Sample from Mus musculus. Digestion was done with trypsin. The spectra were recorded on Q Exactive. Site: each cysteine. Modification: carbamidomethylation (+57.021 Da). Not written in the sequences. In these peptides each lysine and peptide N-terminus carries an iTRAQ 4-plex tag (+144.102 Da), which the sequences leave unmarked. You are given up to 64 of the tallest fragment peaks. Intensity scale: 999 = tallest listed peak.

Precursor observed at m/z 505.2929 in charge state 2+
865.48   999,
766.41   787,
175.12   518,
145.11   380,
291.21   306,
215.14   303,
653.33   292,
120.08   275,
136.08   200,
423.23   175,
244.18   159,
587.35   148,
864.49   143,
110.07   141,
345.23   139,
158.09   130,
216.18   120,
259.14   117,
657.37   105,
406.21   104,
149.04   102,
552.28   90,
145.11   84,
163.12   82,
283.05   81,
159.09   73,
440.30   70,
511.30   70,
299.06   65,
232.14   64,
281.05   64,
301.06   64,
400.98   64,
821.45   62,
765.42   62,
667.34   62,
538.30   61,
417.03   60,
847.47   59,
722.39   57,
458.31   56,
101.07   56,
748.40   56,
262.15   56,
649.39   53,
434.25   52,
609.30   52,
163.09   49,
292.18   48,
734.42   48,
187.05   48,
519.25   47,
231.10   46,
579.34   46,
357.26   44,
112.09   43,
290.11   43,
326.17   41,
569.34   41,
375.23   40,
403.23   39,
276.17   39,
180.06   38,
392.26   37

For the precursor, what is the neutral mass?
Applying (m/z − 1.00728) × 2 yields 1008.571 Da.

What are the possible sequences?
#1 VLTEFTR - confident

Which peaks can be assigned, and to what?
{"175.12": "y1+", "276.17": "y2+", "423.23": "y3+", "552.28": "y4+", "653.33": "y5+", "766.41": "y6+", "244.18": "b1+", "357.26": "b2+", "458.31": "b3+", "587.35": "b4+", "734.42": "b5+", "158.09": "y1-NH3+", "259.14": "y2-NH3+", "406.21": "y3-NH3+", "748.40": "y6-H2O+", "440.30": "b3-H2O+", "569.34": "b4-H2O+", "216.18": "a1+", "215.14": "internal LT", "231.10": "internal TE", "112.09": "immonium R-NH3", "120.08": "immonium F", "145.11": "cleaved tag"}

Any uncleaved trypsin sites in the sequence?
Missed cleavages: none.

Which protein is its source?
Importin-9 (Ipo9, Q91YE6), residues 169 to 175.